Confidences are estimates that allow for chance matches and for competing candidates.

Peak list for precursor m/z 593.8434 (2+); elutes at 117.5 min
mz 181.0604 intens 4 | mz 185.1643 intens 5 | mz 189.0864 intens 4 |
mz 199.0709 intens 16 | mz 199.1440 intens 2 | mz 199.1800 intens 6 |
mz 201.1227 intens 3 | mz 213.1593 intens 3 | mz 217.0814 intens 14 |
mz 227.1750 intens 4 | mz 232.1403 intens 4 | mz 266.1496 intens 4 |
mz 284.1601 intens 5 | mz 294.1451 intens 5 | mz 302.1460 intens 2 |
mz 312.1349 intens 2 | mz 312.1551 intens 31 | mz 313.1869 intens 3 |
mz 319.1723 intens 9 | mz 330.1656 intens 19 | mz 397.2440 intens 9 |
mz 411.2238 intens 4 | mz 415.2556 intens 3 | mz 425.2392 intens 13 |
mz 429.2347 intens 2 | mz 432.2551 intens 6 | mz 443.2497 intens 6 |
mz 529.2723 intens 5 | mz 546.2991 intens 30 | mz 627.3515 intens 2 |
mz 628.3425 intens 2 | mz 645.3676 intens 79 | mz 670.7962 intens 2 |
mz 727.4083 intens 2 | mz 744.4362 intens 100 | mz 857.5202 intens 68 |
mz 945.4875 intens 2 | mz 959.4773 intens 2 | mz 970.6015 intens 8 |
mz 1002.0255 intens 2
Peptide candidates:
1) ESIIVVNLSGR 0.99
Chemical formula: C51H91N15O17; Calculated mass: 1185.6717 Da; Share of listed intensity explained: 91%; Cleavages seen: 8 of 10; Protein's organism: Chlorobaculum tepidum; Observed mass: 1185.672 Da
Ion assignments: {"int. IV-CO": 185.1643, "a2+": 189.0864, "b2-H2O+": 199.0709, "int. VV": 199.1440, "int. II-CO": 199.1800, "int. SI": 201.1227, "int. IV": 213.1593, "b2+": 217.0814, "int. II": 227.1750, "y2+": 232.1403, "y3-NH3+": 302.1460, "b3-H2O+": 312.1551, "int. VVN": 313.1869, "y3+": 319.1723, "b3+": 330.1656, "a4+": 415.2556, "b4-H2O+": 425.2392, "y4+": 432.2551, "b4+": 443.2497, "y5-NH3+": 529.2723, "y5+": 546.2991, "y6-H2O+": 627.3515, "y6-NH3+": 628.3425, "y6+": 645.3676, "y7-NH3+": 727.4083, "y7+": 744.4362, "y8+": 857.5202, "y9+": 970.6015}

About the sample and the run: Species: Chlorobaculum tepidum TLS. Sample conditions: material: whole cell lysate; time: 20 hours post incubation. The sample was digested using trypsin. MS/MS fragmentation: HCD.